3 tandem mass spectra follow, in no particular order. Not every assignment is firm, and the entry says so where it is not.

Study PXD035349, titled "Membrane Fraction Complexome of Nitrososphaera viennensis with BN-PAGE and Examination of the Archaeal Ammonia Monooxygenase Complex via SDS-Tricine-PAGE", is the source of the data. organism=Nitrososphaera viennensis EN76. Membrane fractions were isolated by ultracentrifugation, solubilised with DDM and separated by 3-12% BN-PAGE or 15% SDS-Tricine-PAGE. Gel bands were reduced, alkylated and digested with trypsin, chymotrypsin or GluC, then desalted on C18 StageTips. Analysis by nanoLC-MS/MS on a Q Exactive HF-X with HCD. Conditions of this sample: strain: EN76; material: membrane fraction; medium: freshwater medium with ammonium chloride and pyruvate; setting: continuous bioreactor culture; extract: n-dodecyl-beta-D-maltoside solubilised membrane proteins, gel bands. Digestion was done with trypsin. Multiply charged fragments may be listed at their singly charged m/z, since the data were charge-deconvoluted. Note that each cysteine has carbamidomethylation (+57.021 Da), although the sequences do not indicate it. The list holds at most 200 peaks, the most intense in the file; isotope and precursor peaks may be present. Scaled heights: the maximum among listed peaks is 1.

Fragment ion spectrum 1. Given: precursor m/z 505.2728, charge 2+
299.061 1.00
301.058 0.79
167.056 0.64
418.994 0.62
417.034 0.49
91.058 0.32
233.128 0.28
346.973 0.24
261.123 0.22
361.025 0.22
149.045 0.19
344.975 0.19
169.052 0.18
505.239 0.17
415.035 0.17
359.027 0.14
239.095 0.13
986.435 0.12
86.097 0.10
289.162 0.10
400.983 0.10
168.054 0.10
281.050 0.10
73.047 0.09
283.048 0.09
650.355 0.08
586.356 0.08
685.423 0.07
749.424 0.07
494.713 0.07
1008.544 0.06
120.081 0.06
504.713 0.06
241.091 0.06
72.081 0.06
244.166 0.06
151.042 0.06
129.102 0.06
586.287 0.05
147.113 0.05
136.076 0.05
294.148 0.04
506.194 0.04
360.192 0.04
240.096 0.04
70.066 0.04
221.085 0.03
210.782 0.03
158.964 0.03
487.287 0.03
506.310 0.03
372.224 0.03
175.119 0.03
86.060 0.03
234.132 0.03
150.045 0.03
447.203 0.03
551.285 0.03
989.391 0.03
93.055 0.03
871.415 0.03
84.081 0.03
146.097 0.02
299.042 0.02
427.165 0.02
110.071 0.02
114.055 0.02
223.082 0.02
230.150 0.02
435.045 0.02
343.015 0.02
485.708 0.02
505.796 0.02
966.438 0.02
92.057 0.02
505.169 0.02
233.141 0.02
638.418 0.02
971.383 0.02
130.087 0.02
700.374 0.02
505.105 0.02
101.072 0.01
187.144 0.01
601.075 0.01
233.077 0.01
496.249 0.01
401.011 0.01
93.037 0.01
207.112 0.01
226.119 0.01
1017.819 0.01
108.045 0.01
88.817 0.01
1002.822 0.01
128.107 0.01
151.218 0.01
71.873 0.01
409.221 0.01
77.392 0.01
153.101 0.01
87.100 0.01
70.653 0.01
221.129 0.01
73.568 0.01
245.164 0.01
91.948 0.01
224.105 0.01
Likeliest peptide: (+26)-SFVVSGIM(ox)K 40%; else anything else 60%
Annotation: y1+ (147.113) | y2+ (294.148) | y5+ (551.285) | y6+ (650.355) | y7+ (749.424) | b1+ (114.055) | b2+ (261.123) | b3+ (360.192) | y1-H2O+ (129.102) | y1-NH3+ (130.087) | y2-CH4SO+ (230.150) | y5-CH4SO+ (487.287) | y6-CH4SO+ (586.356) | y7-CH4SO+ (685.423) | a1+ (86.060) | a2+ (233.128) | imm. V (72.081) | imm. K-NH3 (84.081) | imm. L/I (86.097) | imm. F (120.081) | imm. L/I 13C (87.100) | a2+ 13C (234.132)

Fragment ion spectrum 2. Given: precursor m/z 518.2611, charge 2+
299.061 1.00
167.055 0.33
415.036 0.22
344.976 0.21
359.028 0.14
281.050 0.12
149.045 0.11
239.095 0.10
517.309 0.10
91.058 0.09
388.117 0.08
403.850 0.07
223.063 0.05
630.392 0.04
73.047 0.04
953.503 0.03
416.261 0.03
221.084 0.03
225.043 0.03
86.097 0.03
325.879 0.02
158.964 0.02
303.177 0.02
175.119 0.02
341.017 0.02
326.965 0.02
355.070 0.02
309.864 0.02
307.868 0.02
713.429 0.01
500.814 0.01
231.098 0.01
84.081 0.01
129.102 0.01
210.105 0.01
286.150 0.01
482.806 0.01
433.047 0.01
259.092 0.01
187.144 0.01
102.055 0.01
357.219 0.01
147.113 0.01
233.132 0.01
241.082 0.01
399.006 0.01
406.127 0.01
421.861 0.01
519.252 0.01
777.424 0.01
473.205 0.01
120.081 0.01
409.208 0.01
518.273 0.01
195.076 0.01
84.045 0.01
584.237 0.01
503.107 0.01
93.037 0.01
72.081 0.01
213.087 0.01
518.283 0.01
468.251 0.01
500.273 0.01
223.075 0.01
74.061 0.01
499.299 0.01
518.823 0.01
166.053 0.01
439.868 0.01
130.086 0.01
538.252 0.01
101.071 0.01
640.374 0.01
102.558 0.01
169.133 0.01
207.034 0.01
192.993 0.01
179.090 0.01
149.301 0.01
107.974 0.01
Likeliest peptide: EEM(ox)ITIQR 85%; else anything else 15%
Annotation: y1+ (175.119) | y2+ (303.177) | y3+ (416.261) | y5+ (630.392) | y6+ (777.424) | b2+ (259.092) | b3+ (406.127) | y2-NH3+ (286.150) | y4-H2O+ (499.299) | y6-CH4SO+ (713.429) | b2-H2O+ (241.082) | b3-H2O+ (388.117) | a1+ (102.055) | a2+ (231.098) | imm. T (74.061) | imm. E-H2O (84.045) | imm. L/I (86.097) | imm. Q (101.071)

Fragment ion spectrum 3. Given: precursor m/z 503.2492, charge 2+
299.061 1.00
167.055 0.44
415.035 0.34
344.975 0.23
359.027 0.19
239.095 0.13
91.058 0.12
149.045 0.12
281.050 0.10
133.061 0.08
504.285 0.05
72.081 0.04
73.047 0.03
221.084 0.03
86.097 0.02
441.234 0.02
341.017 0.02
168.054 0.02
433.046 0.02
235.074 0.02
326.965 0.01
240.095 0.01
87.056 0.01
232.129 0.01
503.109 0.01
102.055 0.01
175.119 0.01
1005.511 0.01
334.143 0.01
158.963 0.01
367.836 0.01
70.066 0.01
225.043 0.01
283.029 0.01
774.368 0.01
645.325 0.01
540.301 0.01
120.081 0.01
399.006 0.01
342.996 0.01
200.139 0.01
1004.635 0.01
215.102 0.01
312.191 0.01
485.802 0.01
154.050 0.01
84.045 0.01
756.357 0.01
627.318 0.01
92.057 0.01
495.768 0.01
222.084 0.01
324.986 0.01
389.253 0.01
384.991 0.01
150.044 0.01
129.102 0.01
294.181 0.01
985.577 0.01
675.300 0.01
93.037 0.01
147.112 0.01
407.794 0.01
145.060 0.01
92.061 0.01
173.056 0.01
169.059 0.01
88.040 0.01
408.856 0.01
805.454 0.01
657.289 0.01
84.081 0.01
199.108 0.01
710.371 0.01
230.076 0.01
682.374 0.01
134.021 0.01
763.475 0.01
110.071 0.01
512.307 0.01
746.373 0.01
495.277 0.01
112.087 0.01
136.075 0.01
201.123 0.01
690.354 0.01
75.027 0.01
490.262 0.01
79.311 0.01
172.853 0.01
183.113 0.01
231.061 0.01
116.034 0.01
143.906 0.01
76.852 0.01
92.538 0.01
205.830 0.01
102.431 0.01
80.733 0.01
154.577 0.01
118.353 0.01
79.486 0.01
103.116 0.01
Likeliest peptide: SM(ox)VPTLEVN 50%; else anything else 50%
Annotation: y1+ (133.061) | y2+ (232.129) | b2+ (235.074) | b3+ (334.143) | b6+ (645.325) | b7+ (774.368) | y1-NH3+ (116.034) | y2-NH3+ (215.102) | b6-H2O+ (627.318) | b7-CH4SO+ (710.371) | b7-H2O+ (756.357) | a7+ (746.373) | imm. P (70.066) | imm. V (72.081) | imm. E-H2O (84.045) | imm. L/I (86.097) | imm. N (87.056) | imm. E (102.055)